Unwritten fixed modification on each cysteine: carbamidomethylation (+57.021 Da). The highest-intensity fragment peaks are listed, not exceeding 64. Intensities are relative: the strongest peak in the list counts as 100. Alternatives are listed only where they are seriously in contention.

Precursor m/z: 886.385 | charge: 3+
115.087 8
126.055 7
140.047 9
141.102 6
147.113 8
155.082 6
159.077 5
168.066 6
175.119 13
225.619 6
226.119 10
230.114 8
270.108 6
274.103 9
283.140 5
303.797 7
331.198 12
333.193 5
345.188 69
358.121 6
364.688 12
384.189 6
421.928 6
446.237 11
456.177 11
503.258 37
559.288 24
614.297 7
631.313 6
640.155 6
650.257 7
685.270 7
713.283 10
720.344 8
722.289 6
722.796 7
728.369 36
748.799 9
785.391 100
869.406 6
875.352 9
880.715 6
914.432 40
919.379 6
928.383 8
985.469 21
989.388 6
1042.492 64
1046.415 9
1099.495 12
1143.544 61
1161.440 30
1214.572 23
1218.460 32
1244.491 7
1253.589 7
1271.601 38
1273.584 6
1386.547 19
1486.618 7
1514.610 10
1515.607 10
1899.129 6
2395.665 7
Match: GDTGESGRDGNDGPAGATGPEGPQGTSGR [0.90]
Elemental formula: C102H161N37O47
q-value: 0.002
Neutral mass: 2656.133 Da
Marked peaks:
115.087 8 ?
126.055 7 ?
140.047 9 ?
141.102 6 ?
147.113 8 ?
155.082 6 int GP
159.077 5 int TG
168.066 6 ?
175.119 13 y(1)
225.619 6 ?
226.119 10 int PQ
230.114 8 int GAT
270.108 6 int DGP
274.103 9 b(3)
283.140 5 int GPQ
303.797 7 ?
331.198 12 ?
333.193 5 ?
345.188 69 ?
358.121 6 ?
364.688 12 ?
384.189 6 int PQGT
421.928 6 ?
446.237 11 ?
456.177 11 ?
503.258 37 ?
559.288 24 ?
614.297 7 ?
631.313 6 ?
640.155 6 ?
650.257 7 ?
685.270 7 b(15)-NH3 2+
713.283 10 b(16)-H2O 2+
720.344 8 y(16) 2+
722.289 6 b(16) 2+
722.796 7 b(16) 2+ isotope
728.369 36 ?
748.799 9 b(17)-H2O 2+
785.391 100 ?
869.406 6 ?
875.352 9 b(9)
880.715 6 parent-NH3 3+
914.432 40 ?
919.379 6 ?
928.383 8 ?
985.469 21 y(10)
989.388 6 ?
1042.492 64 y(11)
1046.415 9 b(11)
1099.495 12 y(24) 2+
1143.544 61 y(12)
1161.440 30 b(12)
1214.572 23 y(13)
1218.460 32 b(13)
1244.491 7 ?
1253.589 7 y(14)-H2O
1271.601 38 y(14)
1273.584 6 ?
1386.547 19 b(15)
1486.618 7 a(17)
1514.610 10 b(17)
1515.607 10 b(17) isotope
1899.129 6 ?
2395.665 7 ?

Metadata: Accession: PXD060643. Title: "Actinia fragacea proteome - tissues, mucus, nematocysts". The sample derives from Actinia fragacea. The sample: extract: SDT buffer protein extract, trypsin digest. The protein sample was treated with trypsin for digestion. Peptides were fragmented with HCD and the spectra were recorded on Q Exactive HF.